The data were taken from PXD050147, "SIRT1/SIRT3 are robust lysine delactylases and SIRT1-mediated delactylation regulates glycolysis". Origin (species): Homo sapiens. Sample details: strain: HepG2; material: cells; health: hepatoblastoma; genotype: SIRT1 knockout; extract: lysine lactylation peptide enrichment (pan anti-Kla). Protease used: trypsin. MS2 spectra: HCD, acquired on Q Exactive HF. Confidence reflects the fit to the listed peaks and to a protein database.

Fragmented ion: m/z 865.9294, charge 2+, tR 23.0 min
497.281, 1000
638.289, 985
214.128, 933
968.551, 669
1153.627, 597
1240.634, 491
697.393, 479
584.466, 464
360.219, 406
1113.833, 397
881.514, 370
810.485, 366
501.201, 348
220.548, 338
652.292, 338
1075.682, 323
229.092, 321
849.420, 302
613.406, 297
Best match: FDNNSGQSAIK[Lactyl]HNVK
ID confidence: probable
PTMs: lactylation on K11
Molecular formula: C73H115N23O26
Theoretical neutral mass: 1729.8384 Da
Protein: Nuclear receptor corepressor 1 (NCOR1, O75376)
Organism: Homo sapiens
Neutral mass: 1729.844 Da
Fragment ions: internal NN (229.09), y3 (360.22), y4 (497.28), y5 (697.39), y6 (810.49), y7 (881.51), y8 (968.55), y10 (1153.63)